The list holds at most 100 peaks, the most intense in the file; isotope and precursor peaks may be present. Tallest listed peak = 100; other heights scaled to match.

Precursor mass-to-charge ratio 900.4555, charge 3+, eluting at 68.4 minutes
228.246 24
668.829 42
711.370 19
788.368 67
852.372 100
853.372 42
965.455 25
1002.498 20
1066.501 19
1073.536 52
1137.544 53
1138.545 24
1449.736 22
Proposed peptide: LAGGETVQDHLTNLIATIGENM[+15.9949]MVR
ID confidence: low
Competing matches: LAGGETVQDHLTNLIATIGENMM[+15.9949]VR [low]
The fragments leave the site open.
Source protein: Elongation factor Ts (tsf, B8GWS2)
Marked peaks, taking the likeliest candidate:
ion	m/z
b(13)^2	668.829
y(7)-CH4SO	788.368
y(7)	852.372
y(7) 13C	853.372
y(8)	965.455
y(9)	1066.501
y(10)-CH4SO	1073.536
y(10)	1137.544
y(10) 13C	1138.545
b(14)	1449.736

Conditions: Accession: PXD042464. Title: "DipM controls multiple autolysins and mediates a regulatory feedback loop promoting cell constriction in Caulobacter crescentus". Origin (species): Caulobacter vibrioides. Conditions of this sample: strain: NA1000 derivative; material: cells; extract: anti-FLAG co-immunoprecipitation after formaldehyde crosslinking. The peptides come from proteins digested with trypsin. Recorded with HCD fragmentation (instrument: Q Exactive Plus).